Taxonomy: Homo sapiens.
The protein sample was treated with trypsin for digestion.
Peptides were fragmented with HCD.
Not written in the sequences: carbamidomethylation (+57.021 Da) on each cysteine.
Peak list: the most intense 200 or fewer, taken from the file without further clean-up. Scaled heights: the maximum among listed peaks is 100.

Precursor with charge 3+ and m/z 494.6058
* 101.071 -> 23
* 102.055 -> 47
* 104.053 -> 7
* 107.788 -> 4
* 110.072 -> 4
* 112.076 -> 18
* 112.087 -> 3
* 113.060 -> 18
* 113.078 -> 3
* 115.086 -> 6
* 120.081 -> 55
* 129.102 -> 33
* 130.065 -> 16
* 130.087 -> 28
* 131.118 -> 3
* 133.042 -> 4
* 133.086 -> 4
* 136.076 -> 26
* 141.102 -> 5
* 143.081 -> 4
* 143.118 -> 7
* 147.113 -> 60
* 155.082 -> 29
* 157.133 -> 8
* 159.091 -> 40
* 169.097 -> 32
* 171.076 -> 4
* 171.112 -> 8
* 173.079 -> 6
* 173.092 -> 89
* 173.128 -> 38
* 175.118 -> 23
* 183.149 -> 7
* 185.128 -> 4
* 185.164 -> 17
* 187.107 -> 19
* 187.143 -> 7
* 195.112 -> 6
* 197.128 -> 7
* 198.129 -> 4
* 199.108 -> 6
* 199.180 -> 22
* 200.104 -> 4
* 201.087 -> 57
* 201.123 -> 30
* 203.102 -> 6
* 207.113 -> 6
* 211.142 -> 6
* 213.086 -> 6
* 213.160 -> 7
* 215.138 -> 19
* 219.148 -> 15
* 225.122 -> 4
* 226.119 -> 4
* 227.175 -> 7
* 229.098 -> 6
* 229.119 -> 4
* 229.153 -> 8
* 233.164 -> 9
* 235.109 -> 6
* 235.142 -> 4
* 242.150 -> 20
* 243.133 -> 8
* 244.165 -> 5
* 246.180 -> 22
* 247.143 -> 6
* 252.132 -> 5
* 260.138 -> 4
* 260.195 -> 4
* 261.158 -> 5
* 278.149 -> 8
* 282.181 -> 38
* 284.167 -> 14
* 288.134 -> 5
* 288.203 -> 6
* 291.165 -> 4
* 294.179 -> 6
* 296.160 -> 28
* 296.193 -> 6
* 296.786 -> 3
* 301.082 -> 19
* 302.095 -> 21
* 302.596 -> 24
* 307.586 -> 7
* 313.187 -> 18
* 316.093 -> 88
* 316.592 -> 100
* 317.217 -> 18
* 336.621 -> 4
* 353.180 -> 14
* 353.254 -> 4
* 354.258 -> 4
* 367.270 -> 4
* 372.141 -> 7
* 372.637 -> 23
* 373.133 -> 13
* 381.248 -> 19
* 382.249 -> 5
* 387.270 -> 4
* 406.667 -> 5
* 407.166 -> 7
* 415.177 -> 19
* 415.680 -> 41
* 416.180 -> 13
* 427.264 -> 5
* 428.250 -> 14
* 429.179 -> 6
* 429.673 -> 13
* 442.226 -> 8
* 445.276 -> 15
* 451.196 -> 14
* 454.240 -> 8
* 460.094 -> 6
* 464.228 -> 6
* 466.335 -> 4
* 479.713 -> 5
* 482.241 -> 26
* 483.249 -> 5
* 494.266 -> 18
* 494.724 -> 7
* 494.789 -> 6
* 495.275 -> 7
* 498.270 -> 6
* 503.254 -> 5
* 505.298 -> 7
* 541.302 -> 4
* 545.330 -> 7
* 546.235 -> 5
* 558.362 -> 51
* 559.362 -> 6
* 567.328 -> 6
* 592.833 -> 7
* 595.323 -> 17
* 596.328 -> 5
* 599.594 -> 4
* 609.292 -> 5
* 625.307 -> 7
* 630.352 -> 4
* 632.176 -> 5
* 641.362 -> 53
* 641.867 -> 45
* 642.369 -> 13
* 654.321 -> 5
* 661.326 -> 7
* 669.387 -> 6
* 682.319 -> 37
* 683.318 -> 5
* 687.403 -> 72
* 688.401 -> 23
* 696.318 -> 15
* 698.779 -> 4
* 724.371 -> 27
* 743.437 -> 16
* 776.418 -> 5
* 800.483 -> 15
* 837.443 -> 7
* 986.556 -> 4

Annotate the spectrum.
147.113  y1+ +K
246.180  y2+ +V
317.217  y3+ +A
445.276  y4+ +Q
558.362  y5+ +L
687.403  y6+ +E
800.483  y7+ +L
986.556  y8+ +W
592.833  y10++ +PT
641.362  y11++ +P
201.087  b2+ +AE
682.319  b6+
129.102  y1-H2O+
130.087  y1-NH3+
229.153  y2-NH3+
427.264  y4-H2O+
428.250  y4-NH3+
669.387  y6-H2O+
173.092  a2+
654.321  a6+
278.149  int(PPT-H2O)
296.160  int(PPT)
313.187  int(LQA)
442.226  int(ELQA)
482.241  int(PPTW)
498.270  int(PTWL)
595.323  int(PPTWL)
101.071  Q immonium
102.055  E immonium
159.091  W immonium
483.249  int(PPTW) isotope
559.362  y5+ isotope
596.328  int(PPTWL) isotope
641.867  y11++ isotope
642.369  y11++ 2nd isotope
683.318  b6+ isotope
688.401  y6+ isotope

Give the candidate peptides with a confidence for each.
AEPPTWLELQAVK - 99%

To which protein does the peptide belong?
Unconventional myosin-VIIb (MYO7B, Q6PIF6), residues 1180 to 1192.

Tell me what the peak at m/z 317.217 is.
The peak at m/z 317.217 comes from y3+, that is, the last 3 residues (AVK), charge 1+.